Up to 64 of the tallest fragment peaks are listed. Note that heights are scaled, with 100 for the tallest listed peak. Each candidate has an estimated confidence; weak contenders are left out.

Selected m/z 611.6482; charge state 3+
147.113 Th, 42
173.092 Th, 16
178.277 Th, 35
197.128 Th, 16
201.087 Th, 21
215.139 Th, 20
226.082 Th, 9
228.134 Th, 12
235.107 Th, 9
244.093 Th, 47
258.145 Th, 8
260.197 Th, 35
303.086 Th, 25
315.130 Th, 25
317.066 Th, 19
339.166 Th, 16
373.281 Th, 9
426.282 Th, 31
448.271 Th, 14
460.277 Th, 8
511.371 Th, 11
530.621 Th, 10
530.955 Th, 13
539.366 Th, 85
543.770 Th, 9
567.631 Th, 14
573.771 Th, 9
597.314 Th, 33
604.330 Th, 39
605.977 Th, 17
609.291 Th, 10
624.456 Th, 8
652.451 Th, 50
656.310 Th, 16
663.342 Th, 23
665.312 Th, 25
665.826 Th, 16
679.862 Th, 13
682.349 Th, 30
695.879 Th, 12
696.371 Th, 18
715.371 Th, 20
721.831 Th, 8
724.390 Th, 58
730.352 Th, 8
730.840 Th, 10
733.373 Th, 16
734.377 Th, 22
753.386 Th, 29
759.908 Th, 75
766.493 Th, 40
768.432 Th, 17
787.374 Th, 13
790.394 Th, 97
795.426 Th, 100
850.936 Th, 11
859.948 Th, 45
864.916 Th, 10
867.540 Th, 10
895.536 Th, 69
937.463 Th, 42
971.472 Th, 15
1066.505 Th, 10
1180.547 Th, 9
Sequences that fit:
1. [Carbamyl]-AEAAGHRDTLYTMLIK [0.80]
Peaks accounted for:
147.113 → y1
226.082 → b2-H2O
244.093 → b2
260.197 → y2
315.130 → b3
373.281 → y3
530.621 → y14³⁺
530.955 → y14³⁺+i
605.977 → parent-NH3³⁺
656.310 → b12-H2O²⁺
665.312 → b12²⁺
695.879 → y11²⁺
721.831 → b13-H2O²⁺
724.390 → y12²⁺
730.840 → b13²⁺
759.908 → y13²⁺
768.432 → y6
787.374 → b14²⁺
795.426 → y14²⁺
850.936 → y15-H2O²⁺
859.948 → y15²⁺

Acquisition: Organisms in this study: Homo sapiens and Mus musculus. Sample details: genotype: JMJD5 catalytically dead mutant. Enzyme: trypsin. Instrument: Orbitrap Fusion Lumos; fragmentation: HCD.